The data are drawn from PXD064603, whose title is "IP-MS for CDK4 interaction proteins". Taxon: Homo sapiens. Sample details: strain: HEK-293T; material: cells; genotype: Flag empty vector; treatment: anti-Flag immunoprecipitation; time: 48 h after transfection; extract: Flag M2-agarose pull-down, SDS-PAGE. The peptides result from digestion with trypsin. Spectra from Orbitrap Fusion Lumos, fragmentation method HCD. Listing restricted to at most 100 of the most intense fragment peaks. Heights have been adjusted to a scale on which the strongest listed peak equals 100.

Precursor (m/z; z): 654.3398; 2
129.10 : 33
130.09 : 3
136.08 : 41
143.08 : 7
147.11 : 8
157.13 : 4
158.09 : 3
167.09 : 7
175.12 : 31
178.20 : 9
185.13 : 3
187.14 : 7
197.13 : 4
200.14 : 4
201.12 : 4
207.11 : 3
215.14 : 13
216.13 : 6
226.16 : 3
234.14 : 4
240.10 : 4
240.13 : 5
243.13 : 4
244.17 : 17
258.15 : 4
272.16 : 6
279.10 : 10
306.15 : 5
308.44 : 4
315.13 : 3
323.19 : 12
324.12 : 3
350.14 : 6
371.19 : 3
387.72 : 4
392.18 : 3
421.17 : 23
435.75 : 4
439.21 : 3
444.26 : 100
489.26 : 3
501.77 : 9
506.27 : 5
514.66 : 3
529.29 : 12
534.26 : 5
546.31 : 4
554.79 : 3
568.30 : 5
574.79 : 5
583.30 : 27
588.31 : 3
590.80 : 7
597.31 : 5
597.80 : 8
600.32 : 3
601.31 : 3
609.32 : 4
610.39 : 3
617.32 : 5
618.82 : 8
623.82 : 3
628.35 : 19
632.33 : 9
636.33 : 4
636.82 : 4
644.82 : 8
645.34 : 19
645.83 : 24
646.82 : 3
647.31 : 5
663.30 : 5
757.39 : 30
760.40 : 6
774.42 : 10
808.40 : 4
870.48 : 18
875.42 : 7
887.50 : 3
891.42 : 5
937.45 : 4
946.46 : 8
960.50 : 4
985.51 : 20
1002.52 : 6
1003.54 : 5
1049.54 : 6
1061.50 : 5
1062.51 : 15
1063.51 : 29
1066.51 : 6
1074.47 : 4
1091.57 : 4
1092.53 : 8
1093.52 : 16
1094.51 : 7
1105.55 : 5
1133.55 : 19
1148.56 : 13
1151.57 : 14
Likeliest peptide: AAYDIEVNTRR, secure
Modifications: none
Calculated monoisotopic mass: 1306.6630 Da
Precursor error: +1.6 ppm
Matched intensity: 55%
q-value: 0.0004
Species: Homo sapiens
Annotation:
- y1 +R, 175.12
- y4 +NTR, 546.31
- y5^2+ +V, 323.19
- y6 +E, 774.42
- y6^2+, 387.72
- y7 +I, 887.50
- y7^2+, 444.26
- y8 +D, 1002.52
- y8^2+, 501.77
- y9^2+ +Y, 583.30
- y10^2+ +A, 618.82
- b2 +AA, 143.08
- b3 +Y, 306.15
- b4 +D, 421.17
- b5 +I, 534.26
- b6 +E, 663.30
- b10, 1133.55
- y1-NH3, 158.09
- y4-NH3, 529.29
- y5-NH3, 628.35
- y6-NH3, 757.39
- y7-NH3, 870.48
- y7-NH3^2+, 435.75
- y8-NH3, 985.51
- y9-NH3, 1148.56
- y9-NH3^2+, 574.79
- p-H2O^2+, 645.34
- p-NH3^2+, 645.83
- internal-IE-CO, 215.14
- internal-IE, 243.13
- internal-YD, 279.10
- internal-YDI, 392.18
- imm(Y), 136.08